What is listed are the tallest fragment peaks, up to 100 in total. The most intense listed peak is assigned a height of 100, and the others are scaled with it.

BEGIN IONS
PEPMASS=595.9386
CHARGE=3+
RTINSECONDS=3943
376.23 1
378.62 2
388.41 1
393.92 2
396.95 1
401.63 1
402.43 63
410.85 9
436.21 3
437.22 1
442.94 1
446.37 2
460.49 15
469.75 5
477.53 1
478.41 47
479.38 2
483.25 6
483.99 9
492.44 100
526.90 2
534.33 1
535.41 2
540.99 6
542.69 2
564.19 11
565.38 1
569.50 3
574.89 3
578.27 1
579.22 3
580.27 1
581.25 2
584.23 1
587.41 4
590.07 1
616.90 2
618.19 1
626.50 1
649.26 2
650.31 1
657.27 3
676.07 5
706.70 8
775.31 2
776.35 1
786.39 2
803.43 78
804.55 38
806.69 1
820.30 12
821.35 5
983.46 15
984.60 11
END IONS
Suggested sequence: SGHEVM(+15.99)YYPGNVNFR
Confidence: 0.98
Monoisotopic mass: 1784.7941 Da | Error: -0.0 ppm | Share of listed intensity explained: 71% | Backbone bonds with an ion: 7 of 14 | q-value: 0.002 | Protein match: Cobalamin synthesis protein P47K (PAPYR_6463, A0ABQ8UME8)
Explained peaks:
y7^2	402.43
b7^2	410.85
y3	436.21
y3 isotope	437.22
y8^2	483.99
b8^2	492.44
y4	535.41
b9^2	540.99
b10^2	569.50
y5	649.26
y5 isotope	650.31
b6	657.27
b12^2	676.07
y7-17	786.39
y7	803.43
y7 isotope	804.55
b7	820.30
b8	983.46
b8 isotope	984.60

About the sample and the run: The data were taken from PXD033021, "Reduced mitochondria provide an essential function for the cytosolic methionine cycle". Organism of origin: Paratrimastix pyriformis. Sample conditions: material: cells; tmt channels: differential centrifugation subcellular fractions (LOPIT). Digestion of the proteins employed trypsin. Fragmentation: CID; instrument: Orbitrap Fusion. Fragment m/z values are accurate only to about 0.5.